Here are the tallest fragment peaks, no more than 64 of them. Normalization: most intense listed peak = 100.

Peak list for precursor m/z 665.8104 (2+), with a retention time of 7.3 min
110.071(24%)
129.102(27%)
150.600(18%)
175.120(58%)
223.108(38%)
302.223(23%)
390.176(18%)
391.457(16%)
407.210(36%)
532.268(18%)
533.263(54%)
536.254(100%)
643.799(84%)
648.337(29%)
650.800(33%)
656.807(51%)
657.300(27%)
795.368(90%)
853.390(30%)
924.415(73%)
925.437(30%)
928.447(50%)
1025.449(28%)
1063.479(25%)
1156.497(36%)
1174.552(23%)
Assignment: SYRATTDETMR
Confidence: high, 99%
Calculated mass: 1329.5983 Da; Error: +6.0 ppm; Explained intensity: 59%; Bonds covered: 6 of 10; Protein: Lactate utilization protein B (DEACI_1100, A0A8S0XVQ3); Observed mass: 1329.606 Da; Order not fixed by the main ion series: S1-R3, T5-D7
Matched peaks:
175.120  y1
223.108  a2
390.176  b3-NH3
407.210  b3
536.254  y4
656.807  prec-H2O²⁺
657.300  prec-NH3²⁺
795.368  b7
853.390  y7
924.415  b8
1025.449  b9
1063.479  y9-NH3
1156.497  b10

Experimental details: Source species: Acididesulfobacillus acetoxydans. Sample details: strain: DSM 29876; material: cells; medium: anoxic basal medium with glycerol and yeast extract; time: mid-exponential phase; treatment: sulfate as electron acceptor (20 mM sulfate). Peptides were produced with trypsin as the protease. How were the spectra acquired? On Orbitrap Exploris 480, using HCD.